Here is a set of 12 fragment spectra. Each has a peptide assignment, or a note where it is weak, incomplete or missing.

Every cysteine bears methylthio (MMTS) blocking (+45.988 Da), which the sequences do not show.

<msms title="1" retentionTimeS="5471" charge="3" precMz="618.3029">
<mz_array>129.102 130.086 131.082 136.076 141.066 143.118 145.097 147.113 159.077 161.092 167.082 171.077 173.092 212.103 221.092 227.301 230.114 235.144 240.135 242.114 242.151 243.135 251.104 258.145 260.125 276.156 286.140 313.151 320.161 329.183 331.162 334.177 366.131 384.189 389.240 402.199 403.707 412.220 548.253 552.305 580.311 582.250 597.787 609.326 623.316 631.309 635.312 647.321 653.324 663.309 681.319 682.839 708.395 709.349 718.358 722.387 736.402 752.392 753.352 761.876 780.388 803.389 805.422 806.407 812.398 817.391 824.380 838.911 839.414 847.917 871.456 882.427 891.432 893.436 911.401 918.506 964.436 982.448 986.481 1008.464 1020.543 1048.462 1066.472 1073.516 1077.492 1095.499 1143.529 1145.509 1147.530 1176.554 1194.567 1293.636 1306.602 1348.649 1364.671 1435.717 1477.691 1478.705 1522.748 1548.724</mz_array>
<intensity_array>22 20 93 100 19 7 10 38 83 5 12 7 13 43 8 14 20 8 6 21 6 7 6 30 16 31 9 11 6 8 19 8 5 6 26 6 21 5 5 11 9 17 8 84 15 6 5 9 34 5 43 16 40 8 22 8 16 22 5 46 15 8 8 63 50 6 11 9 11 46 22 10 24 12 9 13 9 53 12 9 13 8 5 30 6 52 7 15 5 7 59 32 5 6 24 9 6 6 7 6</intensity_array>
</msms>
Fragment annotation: y1 147.11, y2 276.16, y3 389.24, y4 552.31, y5 609.33, y6 708.40, y7 871.46, y8 1008.46, y9 1095.50, y9++ 548.25, y10 1194.57, y10++ 597.79, y11 1293.64, y11++ 647.32, y12 1364.67, y12++ 682.84, y13 1435.72, y13++ 718.36, y14 1522.75, y14++ 761.88, y15++ 812.40, y16++ 847.92, y17++ 891.43, b2 159.08, b3 230.11, b4 331.16, b11 982.45, b12 1145.51, y1-H2O 129.10, y1-NH3 130.09, y2-H2O 258.15, y9-H2O 1077.49, y10-H2O 1176.55, y13-H2O++ 709.35, y15-H2O++ 803.39, y16-H2O++ 838.91, y17-H2O++ 882.43, b2-H2O 141.07, b3-H2O 212.10, b4-H2O 313.15, b11-H2O 964.44, a2 131.08, internal-AT-CO 145.10, internal-AT 173.09, internal-GY 221.09, internal-SAT-H2O 242.11, internal-AAV 242.15, internal-LE 243.14, internal-SAT 260.13, internal-YVG 320.16, internal-SAAV 329.18, internal-GYL 334.18, imm Y 136.08, y16-H2O++ isotope 839.41
Top candidate: ASATSAAVVSDYVGYLEK with a sodium ion in place of a proton (+21.982 Da); the site is not settled [fairly high]

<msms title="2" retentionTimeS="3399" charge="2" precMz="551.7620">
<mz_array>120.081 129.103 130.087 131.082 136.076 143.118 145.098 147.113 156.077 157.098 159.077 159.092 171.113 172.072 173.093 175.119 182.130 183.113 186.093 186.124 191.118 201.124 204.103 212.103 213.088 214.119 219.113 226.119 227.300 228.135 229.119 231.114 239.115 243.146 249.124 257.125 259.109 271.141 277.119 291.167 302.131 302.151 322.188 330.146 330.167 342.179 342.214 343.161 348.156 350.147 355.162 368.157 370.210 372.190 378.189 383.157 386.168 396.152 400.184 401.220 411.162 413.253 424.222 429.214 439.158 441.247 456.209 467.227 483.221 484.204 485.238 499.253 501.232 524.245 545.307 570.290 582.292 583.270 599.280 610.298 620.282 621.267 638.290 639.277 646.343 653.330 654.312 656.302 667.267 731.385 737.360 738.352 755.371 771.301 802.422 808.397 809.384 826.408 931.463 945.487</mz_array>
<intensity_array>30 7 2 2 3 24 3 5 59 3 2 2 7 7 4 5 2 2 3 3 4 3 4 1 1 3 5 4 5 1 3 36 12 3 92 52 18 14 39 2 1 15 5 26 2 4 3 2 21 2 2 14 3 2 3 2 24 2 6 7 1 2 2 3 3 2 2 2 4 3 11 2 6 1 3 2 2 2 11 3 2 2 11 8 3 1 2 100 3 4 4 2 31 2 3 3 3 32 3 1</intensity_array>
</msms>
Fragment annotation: y1 156.08, y2 257.13, y3 386.17, y4 485.24, y5 599.28, y6 656.30, y7 755.37, y7++ 378.19, y8 826.41, b2 277.12, b3 348.16, y2-H2O 239.12, y3-H2O 368.16, y4-H2O 467.23, y6-H2O 638.29, y6-NH3 639.28, y7-H2O 737.36, y8-H2O 808.40, y8-NH3 809.38, b2-H2O 259.11, b3-H2O 330.15, b4-H2O 429.21, a2 249.12, internal-VG-CO 129.10, internal-AV-CO 143.12, internal-VG 157.10, internal-AV 171.11, internal-GN 172.07, internal-NV-CO 186.12, internal-FA-CO 191.12, internal-VE-CO 201.12, internal-NV 214.12, internal-FA 219.11, internal-AVG 228.14, internal-VE 229.12, internal-VGN 271.14, internal-VET 330.17, internal-AVGN 342.18, internal-NVE 343.16, internal-VGNV 370.21, internal-GNVE 400.18, imm F 120.08
Top candidate: EFAVGNVETH [high]
Monoisotopic mass: 1101.5091 Da | Mass error: +0.3 ppm

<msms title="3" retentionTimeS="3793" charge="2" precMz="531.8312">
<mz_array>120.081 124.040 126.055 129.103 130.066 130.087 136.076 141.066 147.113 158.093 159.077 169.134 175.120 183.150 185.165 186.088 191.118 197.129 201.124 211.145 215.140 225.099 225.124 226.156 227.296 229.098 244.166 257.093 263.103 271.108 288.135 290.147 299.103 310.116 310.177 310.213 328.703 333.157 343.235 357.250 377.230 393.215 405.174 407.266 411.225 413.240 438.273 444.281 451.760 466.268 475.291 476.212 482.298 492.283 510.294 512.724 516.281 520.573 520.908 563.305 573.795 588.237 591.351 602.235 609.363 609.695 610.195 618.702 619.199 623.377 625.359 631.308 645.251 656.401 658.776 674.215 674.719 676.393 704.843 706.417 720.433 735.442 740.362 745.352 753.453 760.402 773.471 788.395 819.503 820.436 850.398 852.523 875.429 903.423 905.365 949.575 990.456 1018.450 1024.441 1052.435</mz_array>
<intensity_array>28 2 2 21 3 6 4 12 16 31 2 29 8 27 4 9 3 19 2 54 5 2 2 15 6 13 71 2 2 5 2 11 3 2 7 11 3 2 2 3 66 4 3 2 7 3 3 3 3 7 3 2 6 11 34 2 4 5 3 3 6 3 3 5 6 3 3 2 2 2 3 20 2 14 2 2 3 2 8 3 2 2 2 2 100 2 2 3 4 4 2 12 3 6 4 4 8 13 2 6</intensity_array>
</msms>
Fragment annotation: y1 147.11, y2 244.17, y3 343.24, y4 444.28, y6 656.40, y6++ 328.70, y7 753.45, y7++ 377.23, y8 852.52, y9 949.58, y9++ 475.29, b2 211.15, b3 310.21, b4 407.27, b7 720.43, b8 819.50, y1-H2O 129.10, y1-NH3 130.09, y2-H2O 226.16, y7-H2O 735.44, a2 183.15, internal-PV-CO 169.13, internal-PV 197.13, internal-VT 201.12, internal-VPP(ox) 310.18, internal-PP(ox)VT 411.23, internal-P(ox)VTV 413.24, internal-PP(ox)VTV 510.29
Top candidate: LPVPP(ox)VTVPK [medium]

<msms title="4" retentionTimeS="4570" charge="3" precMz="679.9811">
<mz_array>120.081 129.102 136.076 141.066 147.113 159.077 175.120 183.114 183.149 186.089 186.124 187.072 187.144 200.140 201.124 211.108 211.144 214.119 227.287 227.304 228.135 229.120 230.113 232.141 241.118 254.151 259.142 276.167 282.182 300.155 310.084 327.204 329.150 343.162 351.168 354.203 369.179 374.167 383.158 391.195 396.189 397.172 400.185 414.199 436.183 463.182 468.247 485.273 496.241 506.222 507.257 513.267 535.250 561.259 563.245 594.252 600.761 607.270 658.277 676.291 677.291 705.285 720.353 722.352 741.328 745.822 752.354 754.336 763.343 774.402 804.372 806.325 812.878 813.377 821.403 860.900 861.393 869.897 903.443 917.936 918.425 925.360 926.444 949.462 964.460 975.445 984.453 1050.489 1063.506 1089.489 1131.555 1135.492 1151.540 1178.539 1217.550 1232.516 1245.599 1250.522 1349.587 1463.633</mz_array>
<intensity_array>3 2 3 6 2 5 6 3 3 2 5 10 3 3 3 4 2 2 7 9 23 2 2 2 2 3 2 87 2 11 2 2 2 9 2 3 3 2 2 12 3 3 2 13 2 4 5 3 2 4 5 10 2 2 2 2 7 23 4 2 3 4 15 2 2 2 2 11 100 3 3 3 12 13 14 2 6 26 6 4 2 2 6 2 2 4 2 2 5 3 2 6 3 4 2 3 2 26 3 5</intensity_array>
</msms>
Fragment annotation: y1 175.12, y2 276.17, y3 391.20, y4 506.22, y5 607.27, y6 720.35, y7 821.40, y8 949.46, y9 1063.51, y10++ 600.76, y11++ 658.28, y13++ 763.34, y14++ 812.88, y15++ 869.90, y16++ 926.44, b2 187.07, b3 300.16, b4 414.20, b5 513.27, b9 975.45, b10 1089.49, b11 1217.55, y2-NH3 259.14, y3-NH3 374.17, y7-NH3 804.37, y13-H2O++ 754.34, y15-H2O++ 860.90, y15-NH3++ 861.39, y16-NH3++ 917.94, b4-H2O 396.19, b4-NH3 397.17, b5-NH3 496.24, a2 159.08, a5 485.27, internal-PL-CO 183.15, internal-NV-CO 186.12, internal-LN-CO 200.14, internal-DL-CO 201.12, internal-PL 211.14, internal-NV 214.12, internal-LN 228.14, internal-DL 229.12, internal-QT 230.11, internal-LNV 327.20, internal-DLN 343.16, internal-PLDD(na) 463.18, internal-PLDD(na)NQ 705.29, y14++ isotope 813.38
Top candidate: ADLNVPLDDNQTITDDTR with a sodium ion in place of a proton (+21.982 Da); the site is not settled [fairly high]
Species: Arabidopsis thaliana

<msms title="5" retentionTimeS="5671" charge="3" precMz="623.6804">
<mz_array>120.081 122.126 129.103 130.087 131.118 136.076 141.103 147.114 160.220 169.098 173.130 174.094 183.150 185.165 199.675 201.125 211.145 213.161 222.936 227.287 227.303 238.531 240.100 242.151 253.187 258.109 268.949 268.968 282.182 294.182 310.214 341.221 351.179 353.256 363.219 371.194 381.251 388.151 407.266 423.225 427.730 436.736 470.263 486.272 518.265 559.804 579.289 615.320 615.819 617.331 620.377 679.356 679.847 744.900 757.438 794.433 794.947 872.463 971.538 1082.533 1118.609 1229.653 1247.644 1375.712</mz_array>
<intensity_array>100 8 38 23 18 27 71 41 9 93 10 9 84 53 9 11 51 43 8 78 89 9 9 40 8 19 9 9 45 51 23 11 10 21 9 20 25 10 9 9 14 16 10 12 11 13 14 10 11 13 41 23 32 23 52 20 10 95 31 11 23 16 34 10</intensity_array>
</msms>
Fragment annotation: y1 147.11, y2 294.18, y3 407.27, y6 620.38, y7 757.44, y8 872.46, y8++ 436.74, y9 971.54, y9++ 486.27, y10 1118.61, y10++ 559.80, y11 1247.64, y12 1375.71, y13++ 744.90, y14++ 794.43, b2 169.10, b3 282.18, b4 381.25, y1-H2O 129.10, y1-NH3 130.09, y11-H2O++ 615.32, y11-NH3++ 615.82, y12-H2O++ 679.36, y12-NH3++ 679.85, a2 141.10, a4 353.26, internal-PI-CO 183.15, internal-IV-CO 185.17, internal-PI 211.15, internal-IV 213.16, internal-QE-H2O 240.10, internal-LQ 242.15, internal-QE 258.11, internal-PIV 310.21, internal-VLQ 341.22, internal-HGGV 351.18, internal-LQE 371.19, internal-VLQE 470.26, internal-LQEF 518.27, imm F 120.08
Top candidate: APIVLQEFVN(deam)HGGVIFK [high]
Monoisotopic mass: 1868.0196 Da | Mass error: -0.1 ppm | Species: Arabidopsis thaliana

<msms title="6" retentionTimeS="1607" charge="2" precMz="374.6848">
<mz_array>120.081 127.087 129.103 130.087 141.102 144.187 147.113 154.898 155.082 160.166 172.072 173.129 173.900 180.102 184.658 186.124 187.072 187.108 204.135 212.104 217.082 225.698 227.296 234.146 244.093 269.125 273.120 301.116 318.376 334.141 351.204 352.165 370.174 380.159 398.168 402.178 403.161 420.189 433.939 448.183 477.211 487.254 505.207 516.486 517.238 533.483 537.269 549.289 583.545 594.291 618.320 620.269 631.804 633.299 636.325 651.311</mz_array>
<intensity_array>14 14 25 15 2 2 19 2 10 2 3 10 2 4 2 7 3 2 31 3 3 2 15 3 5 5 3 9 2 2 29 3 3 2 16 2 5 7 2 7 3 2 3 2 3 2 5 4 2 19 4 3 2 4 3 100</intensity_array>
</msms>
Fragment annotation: y1 147.11, y2 204.14, y3 351.20, y5 537.27, y6 594.29, y7 651.31, b2 155.08, b3 212.10, b4 269.13, b5 398.17, y1-H2O 129.10, y1-NH3 130.09, y2-H2O 186.12, y2-NH3 187.11, y7-H2O 633.30, b5-H2O 380.16, a2 127.09, a5 370.17, internal-GGG 172.07, internal-GE 187.07, internal-GGE 244.09, internal-GGGE 301.12, internal-GEF 334.14, imm F 120.08
Top candidate: PGGGEFGK [high]
Monoisotopic mass: 747.3552 Da | Mass error: -0.1 ppm

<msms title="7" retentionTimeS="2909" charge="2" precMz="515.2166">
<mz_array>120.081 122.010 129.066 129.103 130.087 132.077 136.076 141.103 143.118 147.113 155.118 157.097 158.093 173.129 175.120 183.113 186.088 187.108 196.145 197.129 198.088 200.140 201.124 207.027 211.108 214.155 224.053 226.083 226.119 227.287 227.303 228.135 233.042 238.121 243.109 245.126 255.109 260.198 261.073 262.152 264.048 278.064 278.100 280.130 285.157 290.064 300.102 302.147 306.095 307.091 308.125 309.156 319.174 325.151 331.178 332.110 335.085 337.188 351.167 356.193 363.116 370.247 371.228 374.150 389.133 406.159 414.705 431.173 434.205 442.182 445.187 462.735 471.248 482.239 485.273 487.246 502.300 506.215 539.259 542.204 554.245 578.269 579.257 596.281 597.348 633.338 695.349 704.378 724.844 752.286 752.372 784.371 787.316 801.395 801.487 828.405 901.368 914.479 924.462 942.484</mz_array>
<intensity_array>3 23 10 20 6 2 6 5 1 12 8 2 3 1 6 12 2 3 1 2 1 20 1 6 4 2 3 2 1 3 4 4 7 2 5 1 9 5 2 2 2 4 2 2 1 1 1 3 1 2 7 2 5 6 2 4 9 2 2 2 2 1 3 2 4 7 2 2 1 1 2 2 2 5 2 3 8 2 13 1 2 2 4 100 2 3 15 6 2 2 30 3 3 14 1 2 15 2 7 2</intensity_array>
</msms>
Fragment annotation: y1 175.12, y2 262.15, y3 319.17, y4 482.24, y5 539.26, y6 596.28, y7 695.35, y8 752.37, y9 901.37, b2 129.07, b3 278.06, b4 335.09, y1-NH3 158.09, y2-NH3 245.13, y3-NH3 302.15, y6-H2O 578.27, y6-NH3 579.26, y9-H2O++ 442.18, a4 307.09, precursor-H2O++ 506.22, internal-GV-CO 129.10, internal-GV 157.10, internal-CG 207.03, internal-CGV 306.10, internal-YGS 308.13, internal-CGVG 363.12, imm Y 136.08
Top candidate: GACGVGGYGSR [high]
Monoisotopic mass: 1028.4168 Da | Mass error: +1.8 ppm | Species: Homo sapiens

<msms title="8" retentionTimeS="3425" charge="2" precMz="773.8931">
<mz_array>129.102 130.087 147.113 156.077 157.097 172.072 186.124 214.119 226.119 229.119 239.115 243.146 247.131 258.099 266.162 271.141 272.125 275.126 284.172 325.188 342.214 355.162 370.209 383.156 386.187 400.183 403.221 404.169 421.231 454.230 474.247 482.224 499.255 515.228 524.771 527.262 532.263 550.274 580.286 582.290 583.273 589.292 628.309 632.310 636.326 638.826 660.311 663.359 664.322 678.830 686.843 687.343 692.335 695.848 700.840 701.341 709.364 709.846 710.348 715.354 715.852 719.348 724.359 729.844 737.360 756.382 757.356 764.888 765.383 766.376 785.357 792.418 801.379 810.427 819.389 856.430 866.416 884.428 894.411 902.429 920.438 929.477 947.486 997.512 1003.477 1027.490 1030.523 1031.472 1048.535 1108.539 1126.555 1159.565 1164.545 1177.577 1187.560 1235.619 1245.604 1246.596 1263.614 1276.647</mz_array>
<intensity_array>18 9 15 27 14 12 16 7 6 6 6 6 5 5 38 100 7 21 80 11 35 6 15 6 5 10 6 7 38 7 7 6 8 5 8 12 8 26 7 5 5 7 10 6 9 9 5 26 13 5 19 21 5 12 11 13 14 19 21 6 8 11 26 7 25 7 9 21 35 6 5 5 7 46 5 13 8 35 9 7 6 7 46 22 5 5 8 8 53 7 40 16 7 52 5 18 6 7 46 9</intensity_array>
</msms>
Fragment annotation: y1 147.11, y2 284.17, y3 421.23, y4 550.27, y5 663.36, y6 810.43, y7 947.49, y7++ 474.25, y8 1048.54, y8++ 524.77, y9 1177.58, y9++ 589.29, y10 1276.65, y10++ 638.83, y11++ 695.85, y12++ 724.36, b2 157.10, b3 271.14, b4 370.21, b5 499.26, b7 737.36, b8 884.43, b9 997.51, b10 1126.56, b11 1263.61, b11++ 632.31, b12++ 700.84, y1-NH3 130.09, y2-H2O 266.16, y3-H2O 403.22, y4-H2O 532.26, y6-H2O 792.42, y7-H2O 929.48, y8-H2O 1030.52, y9-H2O 1159.57, y9-H2O++ 580.29, y11-H2O++ 686.84, y12-H2O++ 715.35, y12-NH3++ 715.85, b5-NH3 482.22, b6-H2O 582.29, b6-NH3 583.27, b7-H2O 719.35, b8-H2O 866.42, b10-H2O 1108.54, b11-H2O 1245.60, b11-NH3 1246.60, a2 129.10, a3 243.15, a4 342.21, a7 709.36, a8 856.43, a11 1235.62, precursor-H2O++ 764.89, precursor-NH3++ 765.38, internal-GN 172.07, internal-NV-CO 186.12, internal-NV 214.12, internal-VE 229.12, internal-TH 239.12, internal-HH-CO 247.13, internal-HH 275.13, internal-GNVE 400.18, internal-EHH 404.17, internal-ETHF 515.23, internal-HFIE 527.26, y11-H2O++ isotope 687.34, b12++ isotope 701.34
Top candidate: VGNVETHFIEHHK [high]
Monoisotopic mass: 1545.7688 Da | Mass error: +1.8 ppm

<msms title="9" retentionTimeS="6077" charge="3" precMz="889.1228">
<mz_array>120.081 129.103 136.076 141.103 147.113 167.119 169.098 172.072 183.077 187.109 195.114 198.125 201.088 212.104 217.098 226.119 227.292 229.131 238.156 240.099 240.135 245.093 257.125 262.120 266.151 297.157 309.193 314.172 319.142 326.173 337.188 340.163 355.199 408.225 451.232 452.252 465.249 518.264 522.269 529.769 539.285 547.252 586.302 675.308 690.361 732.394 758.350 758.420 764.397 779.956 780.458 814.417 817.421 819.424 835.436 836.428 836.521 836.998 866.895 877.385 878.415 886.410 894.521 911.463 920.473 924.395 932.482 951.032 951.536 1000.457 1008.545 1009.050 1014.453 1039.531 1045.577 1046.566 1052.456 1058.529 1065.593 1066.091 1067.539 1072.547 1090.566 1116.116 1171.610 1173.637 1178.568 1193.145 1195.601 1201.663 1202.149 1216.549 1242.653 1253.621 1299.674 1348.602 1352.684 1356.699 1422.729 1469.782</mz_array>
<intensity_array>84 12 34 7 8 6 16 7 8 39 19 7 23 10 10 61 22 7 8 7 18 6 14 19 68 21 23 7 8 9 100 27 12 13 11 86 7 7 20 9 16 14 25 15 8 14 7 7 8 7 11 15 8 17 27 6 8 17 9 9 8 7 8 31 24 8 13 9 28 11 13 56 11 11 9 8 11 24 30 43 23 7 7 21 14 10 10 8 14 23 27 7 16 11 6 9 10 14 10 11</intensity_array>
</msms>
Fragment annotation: y1 147.11, y7 732.39, y8 819.42, y9 920.47, y10 1067.54, y11 1195.60, y14 1422.73, b5 586.30, b8 911.46, b9 1058.53, b9++ 529.77, b10 1171.61, b11 1242.65, b12 1299.67, b13 1356.70, b14 1469.78, y1-H2O 129.10, y11-NH3 1178.57, internal-PLD 326.17, imm F 120.08
Top candidate: RATEQPLDFLAGGLQFTSGGTEQIK with an M+1 precursor [high]
Monoisotopic mass: 2663.3555 Da

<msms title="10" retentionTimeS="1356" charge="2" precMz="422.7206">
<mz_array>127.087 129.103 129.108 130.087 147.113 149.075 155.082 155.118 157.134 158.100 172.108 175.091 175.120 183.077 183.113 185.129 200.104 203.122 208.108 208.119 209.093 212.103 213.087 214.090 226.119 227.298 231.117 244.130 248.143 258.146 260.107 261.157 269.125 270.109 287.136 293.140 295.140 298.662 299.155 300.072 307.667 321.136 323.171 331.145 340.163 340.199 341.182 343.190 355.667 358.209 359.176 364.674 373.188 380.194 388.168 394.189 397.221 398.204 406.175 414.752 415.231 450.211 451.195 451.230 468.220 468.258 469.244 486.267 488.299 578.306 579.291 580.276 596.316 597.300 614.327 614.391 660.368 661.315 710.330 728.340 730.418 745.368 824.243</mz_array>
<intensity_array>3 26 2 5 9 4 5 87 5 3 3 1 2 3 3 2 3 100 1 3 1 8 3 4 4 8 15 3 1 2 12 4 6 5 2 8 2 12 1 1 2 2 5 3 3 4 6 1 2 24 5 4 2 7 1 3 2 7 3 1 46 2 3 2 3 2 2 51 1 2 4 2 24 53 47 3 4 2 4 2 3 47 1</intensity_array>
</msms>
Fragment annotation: y1 147.11, y2 261.16, y3 358.21, y4 415.23, y4++ 208.12, y5 486.27, y6 614.33, y6++ 307.67, y7 745.37, y7++ 373.19, b2 231.12, b3 359.18, y1-H2O 129.10, y1-NH3 130.09, y2-NH3 244.13, y3-H2O 340.20, y3-NH3 341.18, y4-H2O 397.22, y4-NH3 398.20, y5-NH3 469.24, y6-NH3 597.30, y6-NH3++ 299.16, y7-NH3 728.34, y7-NH3++ 364.67, a2 203.12, internal-GP-CO 127.09, internal-GP 155.08, internal-QA-CO 172.11, internal-QA 200.10, internal-PN 212.10, internal-AGP 226.12, internal-MQ 260.11, internal-GPN 269.13, internal-MQA 331.15, internal-AGPN 340.16, internal-MQAG 388.17
Top candidate: VMQAGPNK [high]
Monoisotopic mass: 843.4273 Da | Mass error: -0.7 ppm

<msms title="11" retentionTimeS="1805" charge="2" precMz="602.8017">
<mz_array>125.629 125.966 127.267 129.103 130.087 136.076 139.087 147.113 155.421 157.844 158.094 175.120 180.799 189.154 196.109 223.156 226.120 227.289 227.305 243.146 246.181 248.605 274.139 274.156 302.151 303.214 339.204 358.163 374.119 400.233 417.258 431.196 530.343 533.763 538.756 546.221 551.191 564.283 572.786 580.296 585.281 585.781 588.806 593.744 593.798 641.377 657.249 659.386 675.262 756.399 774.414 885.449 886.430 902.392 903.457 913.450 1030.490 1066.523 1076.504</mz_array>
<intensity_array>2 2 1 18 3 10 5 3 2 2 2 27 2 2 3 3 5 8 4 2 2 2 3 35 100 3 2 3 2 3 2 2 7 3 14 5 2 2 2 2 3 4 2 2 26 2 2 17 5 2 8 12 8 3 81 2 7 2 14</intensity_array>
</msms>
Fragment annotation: y1 147.11, y2 303.21, y4 530.34, y6 774.41, y7 903.46, b3 302.15, b4 431.20, b6 675.26, b8 902.39, y1-H2O 129.10, y1-NH3 130.09, y6-H2O 756.40, y7-H2O 885.45, y7-NH3 886.43, b6-H2O 657.25, a3 274.16, precursor-H2O++ 593.80, internal-EED 374.12
Top candidate: MGIEEDNIRK [medium] or MGIEDENIRK [very low]

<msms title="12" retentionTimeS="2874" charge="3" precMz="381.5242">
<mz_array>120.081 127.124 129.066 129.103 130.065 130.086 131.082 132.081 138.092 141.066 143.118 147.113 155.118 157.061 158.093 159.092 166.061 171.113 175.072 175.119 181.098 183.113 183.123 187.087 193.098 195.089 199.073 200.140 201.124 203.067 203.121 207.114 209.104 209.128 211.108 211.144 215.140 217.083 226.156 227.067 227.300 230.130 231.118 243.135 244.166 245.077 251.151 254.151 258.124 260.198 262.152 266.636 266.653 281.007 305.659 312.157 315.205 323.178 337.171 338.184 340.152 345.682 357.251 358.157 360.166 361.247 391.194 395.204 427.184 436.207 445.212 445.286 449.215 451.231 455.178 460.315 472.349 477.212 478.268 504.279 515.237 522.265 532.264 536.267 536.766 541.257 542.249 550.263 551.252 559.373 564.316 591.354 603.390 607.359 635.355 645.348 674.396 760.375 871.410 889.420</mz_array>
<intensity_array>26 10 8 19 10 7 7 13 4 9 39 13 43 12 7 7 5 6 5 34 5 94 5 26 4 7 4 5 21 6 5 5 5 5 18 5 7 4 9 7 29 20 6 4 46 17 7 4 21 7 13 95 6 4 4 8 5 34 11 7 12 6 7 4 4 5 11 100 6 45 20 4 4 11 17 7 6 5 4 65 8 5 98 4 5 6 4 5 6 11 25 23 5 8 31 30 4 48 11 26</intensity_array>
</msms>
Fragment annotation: y1 175.12, y2 338.18, y3 395.20, y4 532.26, y4++ 266.64, y5 645.35, y5++ 323.18, y6 760.38, y7 889.42, y7++ 445.21, y9++ 536.27, b2 141.07, b3 254.15, y1-NH3 158.09, y4-NH3 515.24, y4-NH3++ 258.12, y7-H2O 871.41, y7-H2O++ 436.21, a3 226.16, internal-S(-h2o)LE 312.16, internal-S(-h2o)LED 427.18
Top candidate: AS(-h2o)LEDIHGYR [medium] or ASLE(-h2o)DIHGYR [very low]

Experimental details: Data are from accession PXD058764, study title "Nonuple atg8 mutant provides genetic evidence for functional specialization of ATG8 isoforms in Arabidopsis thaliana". Species: Arabidopsis thaliana. Sample details: strain: Col-0; material: seedlings, 7-day-old; extract: streptavidin pull-down of biotinylated proteins, on-bead trypsin digest. The digesting enzyme was trypsin. Instrument: Orbitrap Exploris 480; fragmentation: HCD.